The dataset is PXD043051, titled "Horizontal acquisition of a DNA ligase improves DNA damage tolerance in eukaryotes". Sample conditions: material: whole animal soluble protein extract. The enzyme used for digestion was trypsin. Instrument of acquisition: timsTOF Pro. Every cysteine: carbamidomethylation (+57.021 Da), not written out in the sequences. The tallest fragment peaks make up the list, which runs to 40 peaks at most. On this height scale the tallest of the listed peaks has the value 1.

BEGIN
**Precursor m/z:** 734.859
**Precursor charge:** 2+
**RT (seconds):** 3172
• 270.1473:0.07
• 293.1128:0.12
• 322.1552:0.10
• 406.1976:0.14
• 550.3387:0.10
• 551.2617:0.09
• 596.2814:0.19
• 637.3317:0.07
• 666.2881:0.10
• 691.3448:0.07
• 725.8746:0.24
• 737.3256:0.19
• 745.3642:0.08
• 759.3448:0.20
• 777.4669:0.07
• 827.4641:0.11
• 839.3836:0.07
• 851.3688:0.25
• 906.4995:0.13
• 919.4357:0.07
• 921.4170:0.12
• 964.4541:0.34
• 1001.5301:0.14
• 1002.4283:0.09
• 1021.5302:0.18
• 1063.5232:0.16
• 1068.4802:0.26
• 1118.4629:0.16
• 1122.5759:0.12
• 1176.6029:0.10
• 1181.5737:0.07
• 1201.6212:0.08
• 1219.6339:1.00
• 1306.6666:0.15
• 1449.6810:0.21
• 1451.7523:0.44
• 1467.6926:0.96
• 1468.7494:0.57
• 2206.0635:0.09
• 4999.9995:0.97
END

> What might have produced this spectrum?
YELVINADGTSMR (99%)

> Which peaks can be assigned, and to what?
y5	551.2617
y6	666.2881
y7	737.3256
y8	851.3688
y9	964.4541
y10	1063.5232
y11	1176.6029
b2	293.1128
b3	406.1976